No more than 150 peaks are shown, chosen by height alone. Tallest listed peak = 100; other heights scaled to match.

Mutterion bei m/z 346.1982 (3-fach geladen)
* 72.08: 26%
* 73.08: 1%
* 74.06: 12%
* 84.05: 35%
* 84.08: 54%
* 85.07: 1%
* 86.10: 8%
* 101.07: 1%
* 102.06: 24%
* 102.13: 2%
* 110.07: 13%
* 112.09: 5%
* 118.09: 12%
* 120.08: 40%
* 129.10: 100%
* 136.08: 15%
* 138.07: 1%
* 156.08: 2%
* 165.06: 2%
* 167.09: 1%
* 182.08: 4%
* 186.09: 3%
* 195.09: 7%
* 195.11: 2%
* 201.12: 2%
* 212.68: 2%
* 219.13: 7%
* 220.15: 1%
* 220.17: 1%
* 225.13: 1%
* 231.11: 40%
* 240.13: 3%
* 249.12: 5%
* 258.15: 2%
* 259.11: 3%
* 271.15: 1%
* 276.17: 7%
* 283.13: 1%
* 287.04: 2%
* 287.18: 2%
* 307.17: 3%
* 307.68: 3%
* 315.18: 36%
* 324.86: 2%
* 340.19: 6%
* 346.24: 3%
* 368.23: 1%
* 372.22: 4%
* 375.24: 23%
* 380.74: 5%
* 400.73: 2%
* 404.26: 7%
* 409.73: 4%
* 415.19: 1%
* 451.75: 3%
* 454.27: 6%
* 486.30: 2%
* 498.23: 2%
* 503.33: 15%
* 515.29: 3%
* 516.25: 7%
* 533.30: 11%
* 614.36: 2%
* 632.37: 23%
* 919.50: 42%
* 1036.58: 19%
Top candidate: EFKEKRTV - 99%
Molecular formula: C46H77N13O14
Precursor error: +1.4 ppm
Explained intensity: 53%
From protein: BolA-like protein 3 (BOLA3, Q53S33)
Species: Homo sapiens
Neutral mass: 1035.573 Da
Labelled peaks: 74.06 is imm T, 84.05 is imm E-H2O, 84.08 is imm K-NH3, 102.06 is a1, 112.09 is imm R-NH3, 118.09 is y1, 120.08 is imm F, 201.12 is y2-H2O, 219.13 is y2, 249.12 is a2, 259.11 is b2-H2O, 307.68 is y5-H2O++, 340.19 is precursor-H2O+++, 372.22 is y6-NH3++, 375.24 is y3, 380.74 is y6++, 400.73 is b6-H2O++, 409.73 is b6++, 454.27 is y7++, 486.30 is y4-NH3, 503.33 is y4, 515.29 is EKRT internal, 516.25 is b4-H2O, 614.36 is y5-H2O, 632.37 is y5, 919.50 is b7, 1036.58 is precursor

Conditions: Taxonomy: Homo sapiens. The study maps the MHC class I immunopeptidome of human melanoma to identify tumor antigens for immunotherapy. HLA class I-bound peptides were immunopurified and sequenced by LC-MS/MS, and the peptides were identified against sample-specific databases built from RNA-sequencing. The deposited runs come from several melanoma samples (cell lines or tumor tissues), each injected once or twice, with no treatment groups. The sample: extract: MHC class I immunoprecipitated peptides. No protease step here; the peptides were measured undigested. Data acquired on orbitrap.